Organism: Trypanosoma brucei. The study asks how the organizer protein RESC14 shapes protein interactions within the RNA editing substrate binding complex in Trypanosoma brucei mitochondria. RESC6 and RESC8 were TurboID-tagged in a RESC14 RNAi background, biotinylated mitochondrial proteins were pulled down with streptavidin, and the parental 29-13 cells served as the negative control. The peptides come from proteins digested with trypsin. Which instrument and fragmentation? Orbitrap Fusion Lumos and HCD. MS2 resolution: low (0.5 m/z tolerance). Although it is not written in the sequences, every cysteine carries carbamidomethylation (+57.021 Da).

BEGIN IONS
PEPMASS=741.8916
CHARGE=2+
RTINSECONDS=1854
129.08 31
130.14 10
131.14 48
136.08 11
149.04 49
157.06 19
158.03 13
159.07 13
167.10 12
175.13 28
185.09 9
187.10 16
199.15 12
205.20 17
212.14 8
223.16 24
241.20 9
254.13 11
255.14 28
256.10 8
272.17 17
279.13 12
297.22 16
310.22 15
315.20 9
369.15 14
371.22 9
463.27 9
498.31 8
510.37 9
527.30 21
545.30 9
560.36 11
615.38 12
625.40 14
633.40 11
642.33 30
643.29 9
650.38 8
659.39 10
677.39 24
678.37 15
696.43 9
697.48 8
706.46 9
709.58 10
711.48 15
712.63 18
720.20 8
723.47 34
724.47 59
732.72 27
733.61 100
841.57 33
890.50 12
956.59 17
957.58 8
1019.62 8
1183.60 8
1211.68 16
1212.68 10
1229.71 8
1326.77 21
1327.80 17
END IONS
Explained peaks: 175.13 = y1 +R, 272.17 = y2 +P, 615.38 = y6, 841.57 = y8 +LI, 956.59 = y9 +D, 1229.71 = y12 +TGD, 1326.77 = y13 +P, 254.13 = b2 +RP, 527.30 = b5 +TGD, 642.33 = b6 +D, 1211.68 = b12, 711.48 = y7-NH3, 510.37 = b5-NH3, 625.40 = b6-NH3, 129.08 = a1, 643.29 = b6 M+1, 957.58 = y9 M+1, 1327.80 = y13 M+1
Suggested sequence: RPTGDDLIAASNPR - very strong, 99%
PTMs: none; Chemical formula: C61H103N21O22; Matched intensity: 28%; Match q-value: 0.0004; Precursor neutral mass: 1481.769 Da